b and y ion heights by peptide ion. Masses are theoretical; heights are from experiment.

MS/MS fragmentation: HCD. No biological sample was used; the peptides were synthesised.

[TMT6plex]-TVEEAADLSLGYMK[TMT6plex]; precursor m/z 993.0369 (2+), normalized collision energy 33
331.2179 490 b1
376.2757 709 y1
430.2863 410 b2
507.3162 470 y2
559.3289 519 b3
670.3796 240 y3
688.3715 629 b4
727.4010 699 y4
759.4086 450 b5
830.4457 300 b6
840.4851 280 y5
927.5171 470 y6
945.4727 999 b7
1040.6012 639 y7
1058.5568 360 b8
1145.5887 280 b9
1155.6281 220 y8
1226.6653 240 y9
1258.6729 100 b10
1297.7024 220 y10
1315.6943 120 b11
1426.7449 130 y11
1478.7576 60 b12
1555.7875 80 y12
1609.7981 30 b13
1654.8560 50 y13

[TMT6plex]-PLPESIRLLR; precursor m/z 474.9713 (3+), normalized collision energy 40
175.1190 589 y1
279.1977 20 y4^2
288.2030 80 y2
327.2230 60 b1
335.7398 40 y5^2
379.2558 310 y6^2
401.2871 190 y3
440.3070 999 b2
443.7771 10 y7^2
492.3035 370 y8^2
511.8134 160 b7^2
537.3598 10 b3
548.8455 60 y9^2
557.3882 10 y4
568.3555 40 b8^2
624.8975 80 b9^2
666.4024 210 b4
753.4344 120 b5
757.5043 40 y6
866.5185 30 b6
886.5469 20 y7
983.5997 220 y8
1096.6837 40 y9

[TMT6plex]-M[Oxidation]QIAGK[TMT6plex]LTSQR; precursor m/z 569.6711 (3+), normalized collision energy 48
175.1190 999 y1
303.1775 130 y2
377.2056 80 b1
390.2096 200 y3
481.3032 20 y6^2
491.2572 140 y4
505.2642 80 b2
509.8140 80 y7^2
545.3325 120 y8^2
552.3360 20 b6^2
601.8746 80 y9^2
604.3413 110 y5
665.9039 100 y10^2
702.9179 20 b9^2
1018.6207 50 y7
1089.6577 90 y8
1202.7418 30 y9

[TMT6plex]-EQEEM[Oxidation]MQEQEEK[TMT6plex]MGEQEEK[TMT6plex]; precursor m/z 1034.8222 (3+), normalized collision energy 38
359.2128 819 b1
376.2757 999 y1
487.2714 450 b2
505.3183 569 y2
616.3140 649 b3
634.3609 280 y3
718.8946 440 y8^2
745.3566 809 b4
762.4195 450 y4
783.4159 330 y9^2
847.9372 170 y10^2
891.4621 150 y5
911.9665 270 y11^2
948.4836 779 y6
976.4878 180 y12^2
1040.5171 80 y13^2
1079.5240 490 y7
1106.0374 120 y14^2
1436.7820 90 y8

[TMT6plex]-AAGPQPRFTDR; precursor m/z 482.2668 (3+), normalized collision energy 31
175.1190 669 y1
290.1459 10 y2
301.2073 50 b1
372.2444 60 b2
391.1936 30 y3
396.2116 50 y6^2
429.2659 549 b3
454.2692 50 b7^2
508.7672 20 y8^2
526.3187 10 b4
527.8034 10 b8^2
537.2780 30 y9^2
538.2620 90 y4
572.7965 90 y10^2
578.3273 40 b9^2
635.8407 999 b10^2
654.3773 140 b5

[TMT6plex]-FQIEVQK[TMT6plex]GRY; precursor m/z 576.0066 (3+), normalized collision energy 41
182.0812 40 y1
338.1823 30 y2
377.2386 340 b1
395.2037 80 y3
440.7637 30 y5^2
490.2979 250 y6^2
505.2972 999 b2
554.8193 40 y7^2
611.3613 110 y8^2
618.3813 490 b3
666.4080 130 b7^2
675.3906 190 y9^2
747.4238 799 b4
752.4617 60 y4
846.4922 270 b5
880.5202 90 y5
974.5508 100 b6
979.5886 110 y6
1108.6312 170 y7
1221.7153 130 y8
1349.7739 30 y9

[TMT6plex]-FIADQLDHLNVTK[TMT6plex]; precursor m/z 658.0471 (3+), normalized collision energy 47
376.2757 320 y1
377.2386 599 b1
477.3234 470 y2
490.3227 529 b2
561.3598 370 b3
576.3918 190 y3
585.3113 80 b8^2
676.3867 999 b4
690.4348 290 y4
803.5188 110 y5
804.4453 410 b5
917.5294 90 b6
1032.5563 440 b7

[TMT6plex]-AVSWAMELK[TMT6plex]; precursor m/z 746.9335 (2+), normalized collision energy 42
301.2073 999 b1
376.2757 490 y1
400.2757 539 b2
487.3078 539 b3
489.3598 320 y2
618.4024 160 y3
673.3871 240 b4
744.4242 330 b5
749.4429 180 y4
820.4800 170 y5
875.4647 130 b6
1004.5073 150 b7
1006.5593 60 y6
1093.5913 90 y7
1117.5913 30 b8
1192.6598 40 y8

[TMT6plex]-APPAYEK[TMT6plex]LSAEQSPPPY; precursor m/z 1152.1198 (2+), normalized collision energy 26
279.1339 90 y2
301.2073 180 b1
376.1867 260 y3
398.2601 10 b2
473.2395 999 y4
560.2715 60 y5
566.3500 10 b4
664.9026 10 b8^2
688.3301 10 y6
743.9371 30 b10^2
808.4584 70 b11^2
872.4877 120 b12^2
916.0037 430 b13^2
964.5301 120 b14^2
1002.0198 290 y16^2
1013.0565 50 b15^2
1061.5829 10 b16^2
1215.7137 10 b7
1328.7979 20 b8
1615.9095 10 b11
1743.9681 20 b12
1831.0002 40 b13

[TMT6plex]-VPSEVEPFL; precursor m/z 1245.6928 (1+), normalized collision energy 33
279.1703 110 y2
329.2386 999 b1
376.2231 240 y3
426.2914 30 b2
505.2657 50 y4
513.3234 80 b3
642.3660 529 b4
741.4344 390 b5
870.4770 849 b6
917.4615 170 y8
967.5298 50 b7
1114.5981 80 b8

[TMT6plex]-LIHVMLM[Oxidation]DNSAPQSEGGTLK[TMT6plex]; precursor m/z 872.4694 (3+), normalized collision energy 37
297.2023 470 b3^2
343.2543 300 b1
346.7365 749 b4^2
376.2757 799 y1
412.2567 619 b5^2
456.3383 549 b2
468.7987 360 b6^2
489.3598 440 y2
542.3165 270 b7^2
573.3218 320 y9^2
590.4075 190 y3
593.3973 999 b3
599.8299 350 b8^2
647.4290 300 y4
656.8514 230 b9^2
692.4656 829 b4
700.3674 120 b10^2
704.4504 879 y5
735.8859 20 b11^2
823.5062 490 b5
833.4930 340 y6
920.5250 759 y7
936.5902 280 b6
1048.5836 90 y8
1083.6256 40 b7
1145.6364 619 y9
1198.6526 40 b8
1216.6735 40 y10
1312.6954 20 b9
1399.7275 20 b10
1470.7646 30 b11

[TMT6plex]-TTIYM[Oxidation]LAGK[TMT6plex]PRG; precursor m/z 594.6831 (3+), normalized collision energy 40
329.1932 318 y3
331.2179 252 b1
372.2399 66 y5^2
407.7585 110 y6^2
432.2656 560 b2
464.3005 198 y7^2
545.3496 999 b3
619.3499 88 y9^2
708.4130 626 b4
727.4281 165 b9^2
743.4725 318 y5
814.5096 494 y6
855.4484 99 b5
927.5937 274 y7

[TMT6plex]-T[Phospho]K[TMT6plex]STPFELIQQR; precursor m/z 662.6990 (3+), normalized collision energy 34
175.1190 390 y1
303.1775 70 y2
384.7247 180 b2^2
393.7271 50 y6^2
411.1842 220 b1
428.2407 150 b3^2
431.2361 210 y3
478.7646 300 b4^2
515.7877 170 y8^2
527.2910 40 b5^2
544.3202 230 y4
600.8251 100 b6^2
665.3464 370 b7^2
721.8885 340 b8^2
778.4305 110 b9^2
786.4468 230 y6
788.4564 420 y11^2
842.4598 60 b10^2
933.5153 150 y7
1030.5680 999 y8
1131.6157 120 y9
1218.6477 110 y10

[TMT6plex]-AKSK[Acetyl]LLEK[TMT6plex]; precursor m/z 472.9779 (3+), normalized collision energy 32
301.2073 40 b1
309.7048 20 y3^2
343.7236 300 b4^2
376.2757 719 y1
400.2656 559 b5^2
429.3023 120 b2
451.2996 140 y5^2
456.8076 230 b6^2
505.3183 999 y2
516.3343 50 b3
521.3289 50 b7^2
558.8631 20 y7^2
618.4024 719 y3
686.4398 90 b4
731.4865 190 y4
799.5239 60 b5